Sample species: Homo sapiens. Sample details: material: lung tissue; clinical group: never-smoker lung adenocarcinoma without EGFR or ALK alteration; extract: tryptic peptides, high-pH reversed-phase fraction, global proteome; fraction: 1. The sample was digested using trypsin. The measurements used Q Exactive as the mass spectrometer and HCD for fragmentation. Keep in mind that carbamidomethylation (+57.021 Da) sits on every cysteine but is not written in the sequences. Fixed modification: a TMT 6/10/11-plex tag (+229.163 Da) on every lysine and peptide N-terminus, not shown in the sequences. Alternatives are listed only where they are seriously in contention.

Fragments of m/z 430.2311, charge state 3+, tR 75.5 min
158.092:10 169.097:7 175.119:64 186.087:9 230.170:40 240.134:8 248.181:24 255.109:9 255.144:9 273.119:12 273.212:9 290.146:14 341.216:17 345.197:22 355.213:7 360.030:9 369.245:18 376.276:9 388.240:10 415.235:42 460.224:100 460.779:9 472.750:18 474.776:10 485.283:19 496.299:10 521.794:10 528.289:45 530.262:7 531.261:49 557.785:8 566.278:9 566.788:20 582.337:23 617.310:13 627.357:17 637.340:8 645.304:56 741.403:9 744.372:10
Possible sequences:
#1 DDANVVRDR, 99%
Mods: only the fixed ones | Formula: C49[13C]4H90N17[15N]O19 | Calculated mass: 1287.6734 Da | Matched intensity: 67% | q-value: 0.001 | Taxon: Homo sapiens | Observed mass: 1287.671 Da | Specificity: one end was not made by the enzyme | Residues the ladder does not order: V6-R7
Assigned peaks: {"175.119": "y1", "290.146": "y2", "415.235": "y7^2", "472.750": "y8^2", "345.197": "b1", "460.224": "b2", "531.261": "b3", "645.304": "b4", "744.372": "b5", "557.785": "b8^2", "158.092": "y1-17", "273.119": "y2-17", "528.289": "y4-17", "627.357": "y5-17", "741.403": "y6-17", "617.310": "a4", "186.087": "internal-AN", "230.170": "cleaved tag"}